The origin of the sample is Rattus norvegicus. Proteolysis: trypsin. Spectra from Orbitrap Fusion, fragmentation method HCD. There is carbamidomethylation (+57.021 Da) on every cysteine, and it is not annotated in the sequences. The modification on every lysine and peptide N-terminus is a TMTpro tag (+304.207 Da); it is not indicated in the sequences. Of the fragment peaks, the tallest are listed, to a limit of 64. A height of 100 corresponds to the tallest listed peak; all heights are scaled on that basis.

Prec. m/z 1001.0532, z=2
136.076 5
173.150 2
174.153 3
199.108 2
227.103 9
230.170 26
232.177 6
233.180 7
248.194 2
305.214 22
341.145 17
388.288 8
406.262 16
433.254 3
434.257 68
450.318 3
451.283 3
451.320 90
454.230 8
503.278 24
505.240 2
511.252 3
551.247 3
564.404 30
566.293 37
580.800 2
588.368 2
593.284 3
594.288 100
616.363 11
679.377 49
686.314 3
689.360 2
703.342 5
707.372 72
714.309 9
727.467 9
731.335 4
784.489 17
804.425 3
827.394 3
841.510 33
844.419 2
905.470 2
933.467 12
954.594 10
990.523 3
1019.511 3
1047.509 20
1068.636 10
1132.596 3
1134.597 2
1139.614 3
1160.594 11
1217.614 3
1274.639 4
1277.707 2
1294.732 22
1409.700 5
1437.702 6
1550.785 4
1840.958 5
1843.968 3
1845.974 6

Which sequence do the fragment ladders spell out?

Precursor at m/z 1001.0532 and 2+, hence neutral mass 2000.092 Da.

Beginning at water plus a proton (19.018), read the y ions from the C-terminus:
y1 451.320: +432.302 = K(+304.21)
y2 564.404: +113.084 = L/I
y3 727.467: +163.063 = Y
y4 784.489: +57.022 = G
y5 841.510: +57.021 = G
y6 954.594: +113.084 = L/I
y7 1068.636: +114.042 = N
y9 1294.732: +226.096 = a gap, perhaps E + P
Between the last y ion and the whole peptide (MH+): 706.37 = a stretch that the mass alone does not identify

Series: b; read from: N-terminus; start: a proton (1.007):
b1 434.257: +433.250 = E with the terminal +304.21
b2 594.288: +160.031 = C(+57.02)
b3 707.372: +113.084 = L/I
b4 804.425: +97.053 = P
b5 933.467: +129.042 = E
b6 1047.509: +114.042 = N
b7 1160.594: +113.085 = L/I
b8 1217.614: +57.020 = G
b9 1274.639: +57.025 = G
b10 1437.702: +163.063 = Y
b11 1550.785: +113.083 = L/I
From the last b ion up to MH+ less water: 432.30 = K(+304.21)

The sequence assigned to this spectrum is ECLPENLGGYIK, and its computed mass is 2000.090 Da. The ladders do not distinguish L from I.

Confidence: confident
Interpreted peaks:
| m/z | ion |
|---|---|
| 451.320 | y1 |
| 564.404 | y2 |
| 727.467 | y3 |
| 784.489 | y4 |
| 841.510 | y5 |
| 954.594 | y6 |
| 1068.636 | y7 |
| 1294.732 | y9 |
| 434.257 | b1 |
| 594.288 | b2 |
| 707.372 | b3 |
| 804.425 | b4 |
| 933.467 | b5 |
| 1047.509 | b6 |
| 1160.594 | b7 |
| 1217.614 | b8 |
| 1274.639 | b9 |
| 1437.702 | b10 |
| 1550.785 | b11 |
| 1277.707 | y9-NH3 |
| 689.360 | b3-H2O |
| 406.262 | a1 |
| 566.293 | a2 |
| 679.377 | a3 |
| 905.470 | a5 |
| 1019.511 | a6 |
| 1132.596 | a7 |
| 1409.700 | a10 |
| 199.108 | int PE-CO |
| 227.103 | int PE |
| 341.145 | int PEN |
| 454.230 | int LPEN |
| 511.252 | int PENLG |
| 136.076 | Y immonium |
| 305.214 | whole tag |